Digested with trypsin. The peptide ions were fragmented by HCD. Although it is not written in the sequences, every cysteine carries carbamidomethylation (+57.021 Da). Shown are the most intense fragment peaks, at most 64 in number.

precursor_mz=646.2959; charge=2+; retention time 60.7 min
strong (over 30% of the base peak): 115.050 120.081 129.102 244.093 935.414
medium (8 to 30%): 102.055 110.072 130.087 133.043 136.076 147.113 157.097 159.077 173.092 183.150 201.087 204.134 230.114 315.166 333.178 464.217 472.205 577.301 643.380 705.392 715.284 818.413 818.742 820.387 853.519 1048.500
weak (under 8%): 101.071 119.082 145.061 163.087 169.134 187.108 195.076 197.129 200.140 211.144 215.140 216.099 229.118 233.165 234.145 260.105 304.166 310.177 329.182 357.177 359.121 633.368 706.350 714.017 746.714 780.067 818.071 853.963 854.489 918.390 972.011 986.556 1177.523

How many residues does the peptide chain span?
Length: 11 residues.

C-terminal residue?
Lysine, K.

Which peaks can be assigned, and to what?
y1 at 147.113, y2 at 204.134, y3 at 333.178, y4 at 464.217, y5 at 577.301, y6 at 706.350, y7 at 820.387, y8 at 935.414, y9 at 1048.500, b1 at 115.050, b2 at 244.093, b3 at 357.177, b4 at 472.205, b6 at 715.284, y1-H2O at 129.102, y1-NH3 at 130.087, y2-NH3 at 187.108, y3-H2O at 315.166, y8-NH3 at 918.390, a2 at 216.099, a3 at 329.182, internal LD at 229.118, internal DNE at 359.121, imm E at 102.055

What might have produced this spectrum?
(carb)-AELDNELMEGK (confidence 0.99)

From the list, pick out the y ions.
y1, y2, y3, y4, y5, y6, y7, y8 and y9.

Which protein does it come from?
Serine/threonine-protein kinase PRP4 homolog (PRP4K, Q13523), residues 118 to 128.

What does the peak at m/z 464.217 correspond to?
That peak, m/z 464.217, is y4: the last 4 residues (MEGK), charge 1+.